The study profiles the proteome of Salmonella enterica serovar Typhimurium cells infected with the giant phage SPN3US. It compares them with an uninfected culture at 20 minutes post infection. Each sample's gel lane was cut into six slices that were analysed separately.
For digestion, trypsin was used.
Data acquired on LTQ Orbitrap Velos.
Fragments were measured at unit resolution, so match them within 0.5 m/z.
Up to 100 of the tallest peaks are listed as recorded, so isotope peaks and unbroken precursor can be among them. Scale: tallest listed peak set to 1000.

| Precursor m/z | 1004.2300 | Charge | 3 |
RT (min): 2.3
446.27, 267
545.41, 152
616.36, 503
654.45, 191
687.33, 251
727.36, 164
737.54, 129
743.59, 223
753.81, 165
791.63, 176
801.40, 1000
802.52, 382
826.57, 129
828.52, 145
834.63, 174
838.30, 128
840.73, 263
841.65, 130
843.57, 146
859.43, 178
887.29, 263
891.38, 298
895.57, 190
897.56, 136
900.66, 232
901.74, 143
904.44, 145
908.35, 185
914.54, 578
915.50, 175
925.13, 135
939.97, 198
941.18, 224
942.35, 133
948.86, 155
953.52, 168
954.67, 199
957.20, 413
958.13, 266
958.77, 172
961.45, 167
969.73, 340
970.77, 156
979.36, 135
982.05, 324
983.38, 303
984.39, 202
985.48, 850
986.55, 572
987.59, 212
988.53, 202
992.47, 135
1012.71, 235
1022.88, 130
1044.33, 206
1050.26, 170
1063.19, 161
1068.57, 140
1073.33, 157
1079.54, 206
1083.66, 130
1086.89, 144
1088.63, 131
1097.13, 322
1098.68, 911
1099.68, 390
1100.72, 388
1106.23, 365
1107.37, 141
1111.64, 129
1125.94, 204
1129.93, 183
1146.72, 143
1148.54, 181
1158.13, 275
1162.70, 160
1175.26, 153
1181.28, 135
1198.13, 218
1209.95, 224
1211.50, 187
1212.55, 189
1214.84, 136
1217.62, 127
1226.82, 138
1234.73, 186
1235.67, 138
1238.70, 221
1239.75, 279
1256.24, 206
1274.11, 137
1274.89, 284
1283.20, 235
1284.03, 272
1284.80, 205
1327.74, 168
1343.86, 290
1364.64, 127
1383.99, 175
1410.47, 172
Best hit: KIADIISVIDGIAFQTNILALNAAVEAAR [near certain, 99%]
Modifications: none | Chemical formula: C135H228N36O41 | Calculated mass: 3009.6863 Da | Backbone bonds with an ion: 13 of 28 | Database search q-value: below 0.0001 | Observed mass: 3009.668 Da
Fragment ions: y4 at 446.27; y5 at 545.41; y6 at 616.36; b6 at 654.45; y7 at 687.33; y8 at 801.40; y8 13C at 802.52; b16++ at 843.57; y17++ at 887.29; b17++ at 900.66; y9 at 914.54; y9 13C at 915.50; b18++ at 957.20; y10 at 985.48; y10 13C at 986.55; b10 at 1068.57; y11 at 1098.68; y11 13C at 1099.68; b22++ at 1162.70; b23++ at 1198.13; b12 at 1238.70; b25++ or y25-H2O++ at 1283.20